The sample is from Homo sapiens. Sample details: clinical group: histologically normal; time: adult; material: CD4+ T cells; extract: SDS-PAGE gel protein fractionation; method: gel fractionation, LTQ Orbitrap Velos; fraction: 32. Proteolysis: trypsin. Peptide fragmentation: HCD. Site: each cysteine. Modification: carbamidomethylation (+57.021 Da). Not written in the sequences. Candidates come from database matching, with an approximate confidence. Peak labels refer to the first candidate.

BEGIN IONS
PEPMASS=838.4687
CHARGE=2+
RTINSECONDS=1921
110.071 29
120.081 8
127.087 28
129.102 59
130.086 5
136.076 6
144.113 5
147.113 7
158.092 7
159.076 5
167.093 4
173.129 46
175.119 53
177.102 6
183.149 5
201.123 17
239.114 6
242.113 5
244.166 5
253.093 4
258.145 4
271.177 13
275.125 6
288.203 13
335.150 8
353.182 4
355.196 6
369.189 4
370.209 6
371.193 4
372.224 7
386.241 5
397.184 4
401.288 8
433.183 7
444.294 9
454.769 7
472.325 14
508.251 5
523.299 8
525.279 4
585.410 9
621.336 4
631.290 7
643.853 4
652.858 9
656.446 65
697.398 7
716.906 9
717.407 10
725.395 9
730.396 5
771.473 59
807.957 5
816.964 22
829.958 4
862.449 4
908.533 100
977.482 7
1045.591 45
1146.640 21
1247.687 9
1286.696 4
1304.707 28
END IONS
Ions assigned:
110.071 immonium H
158.092 y_1-NH3
159.076 int GT
175.119 y_1
239.114 int TH
253.093 int HD
271.177 y_2-NH3
275.125 int HH
288.203 y_2
355.196 b_3-NH3
371.193 int DALA
372.224 b_3
386.241 y_7++
397.184 int GTTH
401.288 y_3
454.769 y_8++
472.325 y_4
523.299 y_9++
585.410 y_5
643.853 y_12-H2O++
652.858 y_12++
656.446 y_6
716.906 y_13++
717.407 y_13++ isotope
771.473 y_7
829.958 precursor-NH3++
908.533 y_8
1045.591 y_9
1146.640 y_10
1247.687 y_11
1286.696 y_12-H2O
1304.707 y_12
Interpretation: (+43.01)-SLKGTTHHDALAILR
Certainty: 0.99
Error: +3.8 ppm
Explained intensity: 64%
Bond coverage: 13 of 14
Protein: Pro-interleukin-16 (IL16, Q14005)
Residues: 1169-1183
Taxon: Homo sapiens
Neutral mass: 1674.923 Da